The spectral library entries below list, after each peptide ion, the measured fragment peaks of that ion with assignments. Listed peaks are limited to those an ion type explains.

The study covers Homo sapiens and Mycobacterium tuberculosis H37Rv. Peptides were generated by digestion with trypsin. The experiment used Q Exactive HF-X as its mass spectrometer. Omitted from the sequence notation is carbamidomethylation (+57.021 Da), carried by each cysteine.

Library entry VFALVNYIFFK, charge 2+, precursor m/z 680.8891
120.081 | 100 (immonium F)
129.102 | 22 (y1-H2O)
130.086 | 7 (y1-NH3)
136.076 | 37 (immonium Y)
147.113 | 14 (y1)
157.134 | 7 (internal AL-CO)
185.128 | 7 (internal AL)
185.165 | 6 (internal LV-CO)
191.118 | 6 (internal FA-CO)
213.161 | 2 (internal LV)
214.118 | 3 (internal VN)
219.113 | 7 (internal FA)
219.149 | 39 (a2)
233.165 | 7 (internal IF-CO)
247.144 | 35 (b2)
250.119 | 4 (internal NY-CO)
261.160 | 5 (internal IF)
267.148 | 2 (internal FF-CO)
277.155 | 2 (y2-NH3)
278.113 | 4 (internal NY)
284.197 | 5 (internal ALV)
294.181 | 6 (y2)
295.144 | 2 (internal FF)
318.181 | 22 (b3)
327.203 | 5 (internal LVN)
332.196 | 5 (internal FAL)
377.182 | 6 (internal VNY)
391.197 | 7 (internal NYI)
403.268 | 2 (a4)
408.226 | 2 (internal IFF)
431.262 | 2 (b4)
441.249 | 15 (y3)
490.265 | 2 (internal LVNY)
538.270 | 3 (internal NYIF)
554.335 | 6 (y4)
717.399 | 3 (y5)
831.440 | 9 (y6)
930.510 | 12 (y7)
1043.589 | 7 (y8)
1114.630 | 15 (y9)
Assignment confidence: 99%